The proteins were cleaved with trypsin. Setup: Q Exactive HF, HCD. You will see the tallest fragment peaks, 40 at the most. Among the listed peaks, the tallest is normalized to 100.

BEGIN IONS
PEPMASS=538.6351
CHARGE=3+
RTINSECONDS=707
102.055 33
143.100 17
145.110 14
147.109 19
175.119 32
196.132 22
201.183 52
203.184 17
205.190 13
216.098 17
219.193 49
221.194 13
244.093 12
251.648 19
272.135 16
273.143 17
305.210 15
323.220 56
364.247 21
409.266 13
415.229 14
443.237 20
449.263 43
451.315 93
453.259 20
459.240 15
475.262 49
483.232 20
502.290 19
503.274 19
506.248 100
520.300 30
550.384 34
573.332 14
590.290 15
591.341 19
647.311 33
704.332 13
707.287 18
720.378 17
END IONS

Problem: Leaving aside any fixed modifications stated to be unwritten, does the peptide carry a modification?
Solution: Yes. To be listed: an iTRAQ 8-plex tag on the N-terminus and an iTRAQ 8-plex tag on K9.

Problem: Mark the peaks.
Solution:
102.055,E immonium
305.210,intact tag
364.247,a1
451.315,y1
502.290,b2-H2O
503.274,b2-NH3
520.300,b2
550.384,y2
573.332,b3-H2O
591.341,b3
720.378,b4

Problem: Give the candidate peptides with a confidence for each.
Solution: [iTRAQ8plex]-SQAETNEVK[iTRAQ8plex] - 99%

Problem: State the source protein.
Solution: Ribulose bisphosphate carboxylase large chain (cbbL, B0JVL8), residues 224 to 232.

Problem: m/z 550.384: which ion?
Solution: m/z 550.384 corresponds to y2, i.e. the last 2 residues (VK), charge 1+.

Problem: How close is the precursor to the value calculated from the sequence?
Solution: Error -2.9 ppm vs. calculated m/z 538.6367.

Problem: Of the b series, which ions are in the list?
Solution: b2, b3 and b4.